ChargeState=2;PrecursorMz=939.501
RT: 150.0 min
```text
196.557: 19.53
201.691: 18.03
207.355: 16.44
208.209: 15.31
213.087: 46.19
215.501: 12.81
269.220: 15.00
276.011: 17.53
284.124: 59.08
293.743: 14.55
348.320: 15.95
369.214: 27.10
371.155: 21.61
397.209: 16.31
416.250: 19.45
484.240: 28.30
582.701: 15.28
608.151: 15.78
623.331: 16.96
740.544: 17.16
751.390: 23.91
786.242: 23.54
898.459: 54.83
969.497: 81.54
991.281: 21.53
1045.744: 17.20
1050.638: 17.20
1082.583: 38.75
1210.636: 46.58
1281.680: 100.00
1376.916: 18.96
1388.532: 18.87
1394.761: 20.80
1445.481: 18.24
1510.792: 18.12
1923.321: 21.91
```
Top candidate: LSPDAIAQLAFQMGFLR (secure, 99%)
Mods: none
Theoretical neutral mass: 1876.9869 Da
Intensity explained: 57%
Bonds covered: 8 of 16
Protein: Carnitine O-palmitoyltransferase 2, mitochondrial (CPT2, A0A671UYL3)
Position in protein: 471-487
Taxon: Sparus aurata
Measured neutral mass: 1876.987 Da
Residues whose order the peaks leave open: L1-A5, M13-R17
Assignments: {"y11": 1281.68, "y8": 969.50, "int PDA": 284.12, "y7": 898.46, "y10": 1210.64, "int PD": 213.09, "y9": 1082.58, "b5": 484.24, "y6": 751.39, "int SPDA": 371.16, "y12": 1394.76, "y5": 623.33, "int PDAI": 397.21}

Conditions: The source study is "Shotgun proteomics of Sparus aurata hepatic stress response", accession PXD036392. The origin of the sample is Sparus aurata. Label-free shotgun proteomics of gilthead seabream liver to characterise the hepatic stress response. Three separate trials (overcrowding, repeated net handling with air exposure, and hypoxia) each compared a control group with a challenged group in triplicate tanks, with two fish sampled per tank. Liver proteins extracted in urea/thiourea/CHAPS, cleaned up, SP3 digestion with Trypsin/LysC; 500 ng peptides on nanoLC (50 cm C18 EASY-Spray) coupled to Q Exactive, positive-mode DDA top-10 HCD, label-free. Conditions of this sample: material: liver; trial: net handling; time: 45 days. The digestion used trypsin. The data come from Q Exactive.